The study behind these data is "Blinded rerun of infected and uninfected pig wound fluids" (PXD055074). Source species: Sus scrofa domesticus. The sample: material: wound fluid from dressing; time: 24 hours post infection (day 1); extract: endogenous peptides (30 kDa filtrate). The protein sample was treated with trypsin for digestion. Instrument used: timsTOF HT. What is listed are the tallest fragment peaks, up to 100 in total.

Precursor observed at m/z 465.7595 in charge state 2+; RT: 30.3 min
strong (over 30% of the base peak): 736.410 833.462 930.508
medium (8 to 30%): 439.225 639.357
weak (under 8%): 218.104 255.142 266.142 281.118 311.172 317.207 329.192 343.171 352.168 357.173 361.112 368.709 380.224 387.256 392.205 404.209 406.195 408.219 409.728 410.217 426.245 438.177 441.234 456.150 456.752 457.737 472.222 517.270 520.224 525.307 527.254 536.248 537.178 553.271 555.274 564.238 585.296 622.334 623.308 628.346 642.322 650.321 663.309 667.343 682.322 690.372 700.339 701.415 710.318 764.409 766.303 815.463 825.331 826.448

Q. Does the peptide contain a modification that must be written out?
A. No modifications to list.

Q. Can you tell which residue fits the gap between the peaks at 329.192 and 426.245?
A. The difference is 97.053, which corresponds to proline (P), residue mass 97.053.

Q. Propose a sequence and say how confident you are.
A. {"PPPNVPGPR": 0.99}

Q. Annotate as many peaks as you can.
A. y2-NH3 (255.142), internal PNV (311.172), y3 (329.192), y7++ (368.709), y4 (426.245), precursor-H2O++ (456.752), y6-NH3 (622.334), y6 (639.357), b7-NH3 (642.322), y7 (736.410), y8 (833.462)